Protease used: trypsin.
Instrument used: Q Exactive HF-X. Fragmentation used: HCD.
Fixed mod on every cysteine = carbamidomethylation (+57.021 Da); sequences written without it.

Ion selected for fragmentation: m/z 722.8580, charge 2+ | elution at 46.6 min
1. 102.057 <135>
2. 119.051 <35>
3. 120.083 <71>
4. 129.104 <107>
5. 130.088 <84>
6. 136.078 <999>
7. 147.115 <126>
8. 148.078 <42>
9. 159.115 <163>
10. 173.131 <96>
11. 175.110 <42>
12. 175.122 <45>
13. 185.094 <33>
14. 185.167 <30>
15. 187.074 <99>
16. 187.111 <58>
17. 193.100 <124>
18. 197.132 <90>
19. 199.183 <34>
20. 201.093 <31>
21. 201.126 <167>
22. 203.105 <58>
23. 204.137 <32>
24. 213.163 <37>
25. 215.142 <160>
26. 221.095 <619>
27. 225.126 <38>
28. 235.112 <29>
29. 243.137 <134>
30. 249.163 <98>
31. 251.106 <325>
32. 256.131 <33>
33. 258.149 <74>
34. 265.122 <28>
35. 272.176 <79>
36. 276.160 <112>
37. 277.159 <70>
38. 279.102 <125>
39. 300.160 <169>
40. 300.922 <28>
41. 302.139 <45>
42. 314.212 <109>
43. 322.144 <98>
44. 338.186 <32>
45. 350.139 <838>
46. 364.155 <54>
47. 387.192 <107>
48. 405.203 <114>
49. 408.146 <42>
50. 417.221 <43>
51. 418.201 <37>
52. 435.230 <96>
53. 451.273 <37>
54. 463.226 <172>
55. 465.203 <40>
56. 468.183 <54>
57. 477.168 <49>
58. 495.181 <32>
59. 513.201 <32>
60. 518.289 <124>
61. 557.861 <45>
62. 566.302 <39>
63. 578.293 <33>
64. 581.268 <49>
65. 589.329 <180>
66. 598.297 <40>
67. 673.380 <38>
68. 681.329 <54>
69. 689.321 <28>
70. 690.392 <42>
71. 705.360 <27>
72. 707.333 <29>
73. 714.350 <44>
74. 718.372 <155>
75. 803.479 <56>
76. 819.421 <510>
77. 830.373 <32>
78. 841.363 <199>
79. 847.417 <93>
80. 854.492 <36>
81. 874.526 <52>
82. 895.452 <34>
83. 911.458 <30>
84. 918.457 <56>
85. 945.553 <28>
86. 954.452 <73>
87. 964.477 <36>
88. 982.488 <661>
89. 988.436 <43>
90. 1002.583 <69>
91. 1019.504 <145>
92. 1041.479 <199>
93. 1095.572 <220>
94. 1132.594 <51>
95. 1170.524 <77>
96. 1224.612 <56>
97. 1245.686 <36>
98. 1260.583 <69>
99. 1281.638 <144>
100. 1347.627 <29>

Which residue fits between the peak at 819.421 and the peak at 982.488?
Observed difference: 163.067. Matching residue: tyrosine (Y). Residue mass: 163.063.

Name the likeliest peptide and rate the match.
YGELYTEALEEK 99%

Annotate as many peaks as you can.
y1 +K 147.115 | y2 +E 276.160 | y3 +E 405.203 | y4 +L 518.289 | y5 +A 589.329 | y6 +E 718.372 | y7 +T 819.421 | y8 +Y 982.488 | y9 +L 1095.572 | y10 +E 1224.612 | y11 +G 1281.638 | b2 +YG 221.095 | b3 +E 350.139 | b4 +L 463.226 | y1-H2O 129.104 | y1-NH3 130.088 | y2-H2O 258.149 | y3-H2O 387.192 | y8-H2O 964.477 | a2 193.100 | a3 322.144 | a4 435.230 | int(GE) 187.074 | int(EL-CO) 215.142 | int(EL-H2O) 225.126 | int(EL) 243.137 | int(LY-CO) 249.163 | int(YT) 265.122 | int(LY) 277.159 | int(GEL) 300.160 | int(TEA) 302.139 | int(YTEA) 465.203 | immonium E 102.057 | immonium Y 136.078

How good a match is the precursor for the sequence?
theoretical_mz=722.8457; error=+17.0 ppm.

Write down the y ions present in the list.
y1, y2, y3, y4, y5, y6, y7, y8, y9, y10 and y11.

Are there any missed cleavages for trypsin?
Count: 0.